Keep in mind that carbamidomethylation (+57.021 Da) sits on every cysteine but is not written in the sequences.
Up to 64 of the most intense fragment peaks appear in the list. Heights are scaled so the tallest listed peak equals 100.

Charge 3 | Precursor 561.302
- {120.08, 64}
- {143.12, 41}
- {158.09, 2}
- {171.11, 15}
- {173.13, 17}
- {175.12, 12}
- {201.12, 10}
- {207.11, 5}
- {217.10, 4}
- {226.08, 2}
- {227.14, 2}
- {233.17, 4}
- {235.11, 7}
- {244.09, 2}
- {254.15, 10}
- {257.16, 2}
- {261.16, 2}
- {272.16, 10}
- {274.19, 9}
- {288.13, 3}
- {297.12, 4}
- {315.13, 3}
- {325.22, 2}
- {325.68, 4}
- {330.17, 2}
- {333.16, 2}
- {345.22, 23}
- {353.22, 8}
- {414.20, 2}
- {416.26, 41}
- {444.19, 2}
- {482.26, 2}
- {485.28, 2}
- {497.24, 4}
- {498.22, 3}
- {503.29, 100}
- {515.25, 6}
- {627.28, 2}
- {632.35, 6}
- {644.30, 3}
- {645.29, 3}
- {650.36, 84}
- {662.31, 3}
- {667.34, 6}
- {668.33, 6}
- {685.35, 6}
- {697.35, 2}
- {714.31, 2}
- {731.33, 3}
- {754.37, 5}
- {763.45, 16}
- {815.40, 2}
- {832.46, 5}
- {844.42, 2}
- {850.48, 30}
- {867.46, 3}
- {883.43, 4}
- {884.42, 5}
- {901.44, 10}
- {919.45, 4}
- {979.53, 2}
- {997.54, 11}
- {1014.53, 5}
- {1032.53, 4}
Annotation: immonium F (120.08); a2 (143.12); y1-NH3 (158.09); b2 (171.11); internal-TV-CO (173.13); y1 (175.12); internal-TV (201.12); internal-FS-CO (207.11); internal-FS-H2O (217.10); internal-EN-H2O (226.08); internal-LF-CO (233.17); internal-FS (235.11); internal-EN (244.09); b3-H2O (254.15); y2-NH3 (257.16); internal-LF (261.16); b3 (272.16); y2 (274.19); internal-ENA-H2O (297.12); internal-ENA (315.13); y6 2+ (325.68); internal-NAF (333.16); y3 (345.22); b4-H2O (353.22); internal-VENA (414.20); y4 (416.26); b5-H2O (482.26); y5-H2O (485.28); y5 (503.29); y6-H2O (632.35); y6 (650.36); b7-H2O (667.34); b7 (685.35); y7 (763.45); b8-NH3 (815.40); y8-H2O (832.46); y8 (850.48); b9-H2O (901.44); b9 (919.45); y9-H2O (979.53); y9 (997.54); b10-H2O (1014.53); b10 (1032.53)
Peptide: GITVENAFSLFSAAVR
Reliability: 99%
Lower-ranked matches: nothing close
Backbone bonds with an ion: 11 of 15
Neutral mass: 1680.884 Da
Order not fixed by the main ion series: G1-I2, V4-A7

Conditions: Source organism: Homo sapiens. The peptides come from proteins digested with trypsin. Spectra were acquired by HCD fragmentation.